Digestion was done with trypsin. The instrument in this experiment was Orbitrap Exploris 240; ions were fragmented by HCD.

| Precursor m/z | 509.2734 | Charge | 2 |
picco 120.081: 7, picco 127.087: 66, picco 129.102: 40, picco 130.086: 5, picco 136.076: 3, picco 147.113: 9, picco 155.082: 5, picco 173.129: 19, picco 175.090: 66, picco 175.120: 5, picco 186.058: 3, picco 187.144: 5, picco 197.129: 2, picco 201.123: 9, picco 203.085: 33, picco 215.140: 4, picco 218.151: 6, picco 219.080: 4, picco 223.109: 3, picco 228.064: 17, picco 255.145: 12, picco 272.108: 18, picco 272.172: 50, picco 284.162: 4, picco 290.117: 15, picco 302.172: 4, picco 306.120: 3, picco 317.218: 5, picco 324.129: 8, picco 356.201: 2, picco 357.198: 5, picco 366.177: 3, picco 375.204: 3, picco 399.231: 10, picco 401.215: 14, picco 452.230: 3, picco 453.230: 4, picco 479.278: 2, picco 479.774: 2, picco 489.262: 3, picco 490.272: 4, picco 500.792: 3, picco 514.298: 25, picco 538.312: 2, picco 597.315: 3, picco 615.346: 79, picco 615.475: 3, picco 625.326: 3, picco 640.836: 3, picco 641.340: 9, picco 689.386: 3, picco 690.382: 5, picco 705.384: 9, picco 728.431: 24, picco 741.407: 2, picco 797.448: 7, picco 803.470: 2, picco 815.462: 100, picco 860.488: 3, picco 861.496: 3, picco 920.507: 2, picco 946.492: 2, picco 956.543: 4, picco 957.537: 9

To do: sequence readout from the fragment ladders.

Precursor m/z 509.2734 at 2+ works out to 1016.532 Da neutral mass.

Here is the y series, read from the C-terminus and starting from water plus a proton (19.018):
y1 175.120: +156.102 = R
y2 272.172: +97.052 = P
y3 401.215: +129.043 = E
y4 514.298: +113.083 = L/I
y5 615.346: +101.048 = T
y6 728.431: +113.085 = L/I
y7 815.462: +87.031 = S
Remainder from the last y ion to MH+: 202.08 = a gap that could be A + M, or D + S, or T + T

b ladder as read from the N-terminus, with a proton (1.007) as the base:
b2 203.085: +202.078 = a gap that could be A + M, or D + S, or T + T
b3 290.117: +87.032 = S

These singly charged ions give only part of the sequence: [gap 202.078]SLTLEPR. I and L are not distinguished.

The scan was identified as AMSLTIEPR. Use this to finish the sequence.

202.078 Da is AM, whose residues add up to 202.078.
The whole peptide comes to 1016.532 Da, against 1016.532 measured.

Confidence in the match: 0.99
Fragment matches: internal SL-CO = 173.13; a2 = 175.09; y1 = 175.12; internal LT-CO = 187.14; internal LT-H2O = 197.13; internal SL = 201.12; b2 = 203.09; internal LT = 215.14; internal MS = 219.08; y2-NH3 = 255.15; b3-H2O = 272.11; y2 = 272.17; internal SLT-H2O = 284.16; b3 = 290.12; internal SLT = 302.17; y7-H2O(2+) = 399.23; y3 = 401.22; y4 = 514.30; y5 = 615.35; y6 = 728.43; y7-H2O = 797.45; y7 = 815.46